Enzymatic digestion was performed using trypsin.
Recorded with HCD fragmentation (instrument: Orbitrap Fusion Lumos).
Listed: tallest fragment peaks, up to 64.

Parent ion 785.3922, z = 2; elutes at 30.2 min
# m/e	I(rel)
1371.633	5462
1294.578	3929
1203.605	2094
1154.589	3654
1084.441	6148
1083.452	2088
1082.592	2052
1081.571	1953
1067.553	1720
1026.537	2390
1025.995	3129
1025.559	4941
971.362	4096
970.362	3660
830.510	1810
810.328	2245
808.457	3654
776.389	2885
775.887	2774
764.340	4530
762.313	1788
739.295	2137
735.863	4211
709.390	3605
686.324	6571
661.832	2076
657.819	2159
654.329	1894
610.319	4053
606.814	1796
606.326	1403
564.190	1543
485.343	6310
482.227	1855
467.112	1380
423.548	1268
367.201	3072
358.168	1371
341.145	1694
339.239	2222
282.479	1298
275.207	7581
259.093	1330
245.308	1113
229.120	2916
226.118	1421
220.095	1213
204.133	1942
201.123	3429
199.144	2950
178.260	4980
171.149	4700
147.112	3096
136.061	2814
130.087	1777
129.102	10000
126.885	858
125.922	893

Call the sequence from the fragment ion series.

With m/z 785.3922 and charge 2+, the precursor has a neutral mass of 1568.770 Da.

y series (read from the C-terminus; start 19.018, water plus a proton):
y1 147.112: +128.094 = K
y2 204.133: +57.021 = G
y3 367.201: +163.068 = Y
y4 482.227: +115.026 = D
y5 610.319: +128.092 = K
y6 709.390: +99.071 = V
y7 808.457: +99.067 = V
y9 1067.553: +259.096 = perhaps C(+57.02) + V, or M + Q (order unknown)
y10 1154.589: +87.036 = S
y12 1371.633: +217.044 = perhaps C(+57.02) + G (order unknown)
Going from the last y ion to the whole peptide (MH+): 198.14 = a gap consistent with V + V

In the b series, reading runs from the N-terminus and begins at a proton (1.007):
b2 199.144: +198.137 = a gap consistent with V + V
b 762.313: +563.169 = a stretch that the mass alone does not identify

What the steps support is (198.137 Da)(217.044 Da)S(259.096 Da)VVKDYGK; they leave the rest open.

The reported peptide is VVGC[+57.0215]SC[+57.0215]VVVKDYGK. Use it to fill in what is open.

198.137 Da is VV, whose residues add up to 198.137.
217.044 Da is GC[+57.0215], whose residues add up to 217.052.
259.096 Da is C[+57.0215]V, whose residues add up to 259.099.
Peptide mass: 1568.769 Da (calculated).

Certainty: 0.99
Peak identities: 147.11 y1 | 204.13 y2 | 367.20 y3 | 482.23 y4 | 610.32 y5 | 709.39 y6 | 808.46 y7 | 1067.55 y9 | 1154.59 y10 | 657.82 y11 2+ | 1371.63 y12 | 686.32 y12 2+ | 735.86 y13 2+ | 199.14 b2 | 762.31 b7 | 1203.61 b11 | 129.10 y1-H2O | 130.09 y1-NH3 | 171.15 a2 | 776.39 p-H2O 2+